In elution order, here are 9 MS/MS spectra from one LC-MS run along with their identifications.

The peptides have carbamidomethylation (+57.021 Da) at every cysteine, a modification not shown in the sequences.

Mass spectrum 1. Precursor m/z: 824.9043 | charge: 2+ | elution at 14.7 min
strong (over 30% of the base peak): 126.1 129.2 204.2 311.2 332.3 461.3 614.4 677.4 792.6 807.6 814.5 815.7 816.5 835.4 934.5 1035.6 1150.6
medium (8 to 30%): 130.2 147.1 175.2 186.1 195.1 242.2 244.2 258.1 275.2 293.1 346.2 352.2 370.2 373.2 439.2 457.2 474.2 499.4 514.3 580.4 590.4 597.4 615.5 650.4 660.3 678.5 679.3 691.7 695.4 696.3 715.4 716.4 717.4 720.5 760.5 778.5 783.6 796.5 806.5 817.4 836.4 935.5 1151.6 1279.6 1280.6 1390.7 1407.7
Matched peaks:
- 147.1: y1 +K
- 204.2: y2 +G
- 275.2: y3 +A
- 332.3: y4 +G
- 461.3: y5 +E
- 590.4: y6 +E
- 677.4: y7 +S
- 778.5: y8 +T
- 835.4: y9 +G
- 934.5: y10 +V
- 1035.6: y11 +T
- 1150.6: y12 +D
- 1279.6: y13 +E
- 1407.7: y14 +Q
- 242.2: b2 +KL
- 370.2: b3 +Q
- 499.4: b4 +E
- 614.4: b5 +D
- 715.4: b6 +T
- 814.5: b7 +V
- 129.2: y1-H2O
- 186.1: y2-H2O
- 258.1: y3-NH3
- 660.3: y7-NH3
- 352.2: b3-H2O
- 597.4: b5-NH3
- 796.5: b7-H2O
- 815.7: parent-H2O 2+
- 615.5: b5 isotope
- 678.5: y7 isotope
- 836.4: y9 isotope
- 935.5: y10 isotope
- 1151.6: y12 isotope
- 1280.6: y13 isotope
Peptide candidates:
#1 KLQEDTVGTSEEGAGK | confident
Calculated monoisotopic mass: 1647.7952 Da
Bond coverage: 14 of 15
Source protein: DUF924-domain-containing protein (A0A913Y268)
Stretches of unproven order: K1-L2

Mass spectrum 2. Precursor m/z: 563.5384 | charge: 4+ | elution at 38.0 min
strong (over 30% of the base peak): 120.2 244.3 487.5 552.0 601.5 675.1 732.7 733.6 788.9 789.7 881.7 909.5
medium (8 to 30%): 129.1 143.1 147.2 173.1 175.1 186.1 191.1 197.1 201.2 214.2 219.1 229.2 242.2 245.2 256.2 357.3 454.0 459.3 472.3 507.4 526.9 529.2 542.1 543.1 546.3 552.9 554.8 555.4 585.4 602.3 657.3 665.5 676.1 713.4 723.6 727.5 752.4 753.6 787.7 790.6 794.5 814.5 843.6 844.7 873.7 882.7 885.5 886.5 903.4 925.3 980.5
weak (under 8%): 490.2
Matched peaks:
- 175.1: y1 +R
- 459.3: y4 +GVK
- 487.5: y9 2+
- 552.0: y10 2+ +E
- 601.5: y11 2+ +V
- 732.7: y13 2+ +DF
- 788.9: y14 2+ +L
- 881.7: y16 2+ +GQ
- 201.2: b2 +LS
- 490.2: b5 +DSS
- 903.4: b9
- 472.3: b5-H2O
- 529.2: b6-H2O
- 657.3: b7-H2O
- 173.1: a2
- 675.1: y12 2+ or b7
- 925.3: y17 2+ or b18 2+
- 120.2: imm F
Peptide candidates:
#1 LSDSSGQLDFVEVSRGDGVKR | confident
Calculated monoisotopic mass: 2250.1240 Da
Bond coverage: 10 of 20
Source protein: Gelsolin-like domain-containing protein (A0A913WVE2)
Stretches of unproven order: L1-S2, D3-S5, G6-Q7, V13-D17, G18-K20

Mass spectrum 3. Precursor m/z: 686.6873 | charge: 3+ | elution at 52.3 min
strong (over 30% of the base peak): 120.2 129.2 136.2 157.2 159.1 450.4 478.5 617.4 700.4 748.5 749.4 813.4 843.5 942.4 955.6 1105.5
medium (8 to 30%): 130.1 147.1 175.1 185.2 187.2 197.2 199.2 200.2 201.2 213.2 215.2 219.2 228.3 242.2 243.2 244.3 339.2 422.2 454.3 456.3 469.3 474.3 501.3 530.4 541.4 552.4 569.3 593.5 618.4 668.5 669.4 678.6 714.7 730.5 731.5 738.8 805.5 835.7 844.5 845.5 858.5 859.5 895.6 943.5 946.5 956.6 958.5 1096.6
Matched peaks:
- 175.1: y1 +R
- 530.4: y4 +LNQ
- 617.4: y5 +S
- 730.5: y6 +L
- 845.5: y7 +D
- 858.5: y16 2+
- 129.2: b2 +GA
- 242.2: b3 +L
- 541.4: b6 +TTP
- 450.4: b10 2+
- 942.4: b19 2+
- 157.2: y1-H2O
Peptide candidates:
#1 GALTTPSALSAQDDLSLNQR | probable
Calculated monoisotopic mass: 2057.0389 Da
Bond coverage: 10 of 19
Source protein: Isocitrate dehydrogenase [NAD] subunit, mitochondrial (A0A913XSB1)
Stretches of unproven order: G1-A2, T5-P6, S7-S10, A11-D13, L17-Q19

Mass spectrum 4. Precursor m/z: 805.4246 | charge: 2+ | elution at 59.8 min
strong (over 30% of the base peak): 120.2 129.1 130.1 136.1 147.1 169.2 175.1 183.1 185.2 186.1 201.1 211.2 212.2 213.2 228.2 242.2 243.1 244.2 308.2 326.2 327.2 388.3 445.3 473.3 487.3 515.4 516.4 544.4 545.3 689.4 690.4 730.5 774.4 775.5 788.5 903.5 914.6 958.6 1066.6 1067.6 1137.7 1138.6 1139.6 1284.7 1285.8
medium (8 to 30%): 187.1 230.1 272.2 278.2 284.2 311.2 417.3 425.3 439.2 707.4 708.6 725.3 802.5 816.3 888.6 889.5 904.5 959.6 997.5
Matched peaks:
- 147.1: y1 +K
- 388.3: y3 +LK
- 487.3: y4 +V
- 689.4: y6 +SD
- 903.5: y8 +VD
- 1066.6: y9 +Y
- 1137.7: y10 +A
- 1284.7: y11 +F
- 213.2: b2 +DP
- 326.2: b3 +L
- 473.3: b4 +F
- 544.4: b5 +A
- 707.4: b6 +Y
- 129.1: y1-H2O
- 308.2: b3-H2O
- 185.2: a2
- 516.4: a5
- 120.2: imm F
- 136.1: imm Y
- 904.5: y8 isotope
- 1067.6: y9 isotope
- 1138.6: y10 isotope
Peptide candidates:
#1 DPLFAYVDSDVLKK | confident
Calculated monoisotopic mass: 1608.8399 Da
Bond coverage: 9 of 13
Source protein: Uridylate-specific endoribonuclease (A0A913YA47)
Stretches of unproven order: D1-P2, V7-D8, S9-D10, L12-K13

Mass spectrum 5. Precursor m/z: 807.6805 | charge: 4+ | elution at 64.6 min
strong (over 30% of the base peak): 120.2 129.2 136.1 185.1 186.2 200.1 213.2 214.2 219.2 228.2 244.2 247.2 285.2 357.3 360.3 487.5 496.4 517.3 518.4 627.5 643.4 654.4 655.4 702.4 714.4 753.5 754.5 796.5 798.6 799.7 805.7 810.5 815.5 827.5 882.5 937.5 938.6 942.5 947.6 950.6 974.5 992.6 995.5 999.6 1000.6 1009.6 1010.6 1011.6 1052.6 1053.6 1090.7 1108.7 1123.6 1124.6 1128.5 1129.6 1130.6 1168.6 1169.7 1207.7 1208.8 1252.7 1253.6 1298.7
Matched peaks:
- 517.3: y5
- 654.4: y6 +H
- 753.5: y7 +V
- 937.5: y9 +AI
- 1052.6: y10 +D
- 1123.6: y11 +A
- 1252.7: y12 +E
- 213.2: b2 +VL
- 360.3: b3 +F
- 1009.6: b9
- 1108.7: b10 +V
- 1207.7: b11 +V
- 810.5: b15 2+
- 129.2: y1-H2O
- 185.1: a2
- 120.2: imm F
- 518.4: y5 isotope
- 655.4: y6 isotope
- 754.5: y7 isotope
- 1253.6: y12 isotope
Peptide candidates:
#1 VLFLGQHLTVVQGNIENIEADAIVHPTDGK | probable
Calculated monoisotopic mass: 3226.6986 Da
Bond coverage: 13 of 29
Source protein: Macro domain-containing protein (A0A913XVY8)
Stretches of unproven order: V1-L2, L4-T9, Q12-I15, E16-I18, A22-I23, P26-K30

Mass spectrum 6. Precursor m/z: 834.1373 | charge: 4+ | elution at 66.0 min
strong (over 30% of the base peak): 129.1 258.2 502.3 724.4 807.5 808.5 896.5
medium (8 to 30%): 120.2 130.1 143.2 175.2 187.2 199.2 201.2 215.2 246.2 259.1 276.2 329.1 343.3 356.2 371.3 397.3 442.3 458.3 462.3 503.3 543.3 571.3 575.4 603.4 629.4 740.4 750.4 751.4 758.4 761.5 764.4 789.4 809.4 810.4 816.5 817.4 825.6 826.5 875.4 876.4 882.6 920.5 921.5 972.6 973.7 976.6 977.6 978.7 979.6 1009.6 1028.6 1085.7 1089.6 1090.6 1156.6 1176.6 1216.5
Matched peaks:
- 276.2: y2 +EK
- 502.3: y4 +PE
- 603.4: y5 +T
- 750.4: y6 +F
- 807.5: y7 +G
- 920.5: y8 +L
- 129.1: b2 +GA
- 258.2: b3 +E
- 371.3: b4 +I
- 442.3: b5 +A
- 571.3: b6 +E
- 1028.6: b19 2+
- 789.4: y7-H2O
- 343.3: a4
- 543.3: a6
- 120.2: imm F
- 503.3: y4 isotope
- 751.4: y6 isotope
- 808.5: y7 isotope
- 921.5: y8 isotope
Peptide candidates:
#1 GAEIAEGIDDVEEFHNTEVAADTLGFTPEEK | confident
Calculated monoisotopic mass: 3332.5208 Da
Bond coverage: 12 of 30
Stretches of unproven order: G1-A2, G7-V19, A20-T23, P28-E29, E30-K31

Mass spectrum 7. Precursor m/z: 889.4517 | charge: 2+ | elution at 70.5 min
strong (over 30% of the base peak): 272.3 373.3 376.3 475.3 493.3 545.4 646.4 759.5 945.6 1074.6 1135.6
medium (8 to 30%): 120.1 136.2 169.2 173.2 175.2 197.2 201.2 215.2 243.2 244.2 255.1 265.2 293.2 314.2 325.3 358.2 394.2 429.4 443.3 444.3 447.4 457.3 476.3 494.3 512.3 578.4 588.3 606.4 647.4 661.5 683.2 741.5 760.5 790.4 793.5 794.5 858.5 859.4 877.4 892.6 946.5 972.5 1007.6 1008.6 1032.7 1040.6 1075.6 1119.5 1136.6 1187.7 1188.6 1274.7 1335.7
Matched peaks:
- 175.2: y1 +R
- 646.4: y5
- 793.5: y6 +F
- 892.6: y7 +V
- 1007.6: y8 +D
- 1135.6: y9 +Q
- 1335.7: y11 +SI
- 243.2: b2 +EL
- 314.2: b3 +A
- 443.3: b4 +E
- 759.5: y13-H2O 2+
- 512.3: b5-H2O
- 215.2: a2
- 120.1: imm F
- 647.4: y5 isotope
- 794.5: y6 isotope
- 1008.6: y8 isotope
- 1136.6: y9 isotope
Peptide candidates:
#1 ELAESIQDVFQETLR | confident
Calculated monoisotopic mass: 1776.8894 Da
Bond coverage: 9 of 14
Stretches of unproven order: E1-L2, S5-I6, Q11-L14

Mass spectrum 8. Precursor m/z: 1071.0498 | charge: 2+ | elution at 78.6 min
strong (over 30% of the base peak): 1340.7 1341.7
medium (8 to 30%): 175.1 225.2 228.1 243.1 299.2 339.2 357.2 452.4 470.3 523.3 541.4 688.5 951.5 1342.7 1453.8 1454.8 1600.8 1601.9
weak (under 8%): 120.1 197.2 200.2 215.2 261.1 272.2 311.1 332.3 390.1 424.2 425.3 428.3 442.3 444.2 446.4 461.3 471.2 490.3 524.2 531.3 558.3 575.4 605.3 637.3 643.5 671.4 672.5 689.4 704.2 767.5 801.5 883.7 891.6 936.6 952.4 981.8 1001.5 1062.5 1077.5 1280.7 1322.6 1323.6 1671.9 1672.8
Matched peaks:
- 175.1: y1 +R
- 490.3: y4 +SLD
- 637.3: y5 +F
- 951.5: y8 +SQV
- 1340.7: y11 +PYE
- 1453.8: y12 +L
- 1600.8: y13 +F
- 1671.9: y14 +A
- 243.1: b2 +EI
- 357.2: b3 +N
- 470.3: b4 +I
- 541.4: b5 +A
- 688.5: b6 +F
- 801.5: b7 +L
- 272.2: y2-H2O
- 1322.6: y11-H2O
- 225.2: b2-H2O
- 339.2: b3-H2O
- 452.4: b4-H2O
- 523.3: b5-H2O
- 671.4: b6-NH3
- 215.2: a2
- 442.3: a4
- 120.1: imm F
- 952.4: y8 isotope
- 1341.7: y11 isotope
- 1454.8: y12 isotope
- 1601.9: y13 isotope
- 1672.8: y14 isotope
Peptide candidates:
#1 EINIAFLPYESQVFSLDR | confident
Calculated monoisotopic mass: 2140.0841 Da
Bond coverage: 10 of 17
Source protein: Uncharacterized protein (A0A913YN60)
Stretches of unproven order: E1-I2, P8-E10, S11-V13, S15-D17

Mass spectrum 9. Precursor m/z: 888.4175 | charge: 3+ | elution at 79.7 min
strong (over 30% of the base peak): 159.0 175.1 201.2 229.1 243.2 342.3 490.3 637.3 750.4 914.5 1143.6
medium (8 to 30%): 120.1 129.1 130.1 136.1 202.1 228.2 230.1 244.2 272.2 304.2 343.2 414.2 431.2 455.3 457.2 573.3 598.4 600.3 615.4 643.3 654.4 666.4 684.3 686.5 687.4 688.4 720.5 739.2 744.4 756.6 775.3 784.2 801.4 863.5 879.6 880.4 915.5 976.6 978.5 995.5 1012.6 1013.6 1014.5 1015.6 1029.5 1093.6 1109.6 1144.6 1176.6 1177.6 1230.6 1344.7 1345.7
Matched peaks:
- 175.1: y1 +R
- 304.2: y2 +E
- 490.3: y3 +W
- 637.3: y4 +M[+15.9949]
- 750.4: y5 +L
- 863.5: y6 +L
- 978.5: y7 +D
- 1093.6: y8 +D
- 229.1: b2 +DL
- 342.3: b3 +I
- 455.3: b4 +I
- 666.4: b6-NH3
- 201.2: a2
- 159.0: imm W
Peptide candidates:
#1 DLIINNDSAWINSNDDLLM[+15.9949]WER | confident
Calculated monoisotopic mass: 2662.2333 Da
Bond coverage: 11 of 21
Source protein: Uncharacterized protein (A0A913WSY5)
Stretches of unproven order: D1-L2, N5-N14

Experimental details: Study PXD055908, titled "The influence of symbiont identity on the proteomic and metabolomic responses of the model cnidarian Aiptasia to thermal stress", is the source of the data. The sample was prepared from Exaiptasia diaphana. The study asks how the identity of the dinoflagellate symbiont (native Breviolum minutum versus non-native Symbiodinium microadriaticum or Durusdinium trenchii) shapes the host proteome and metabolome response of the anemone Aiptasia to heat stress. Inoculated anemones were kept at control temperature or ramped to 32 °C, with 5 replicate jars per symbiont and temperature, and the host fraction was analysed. Sample conditions: material: host tissue fraction (symbionts removed). The digest was prepared with trypsin. The fragmentation method was HCD, and the measurements were made on Orbitrap Fusion Lumos. Low-resolution MS/MS; allow 0.5 m/z on fragment masses.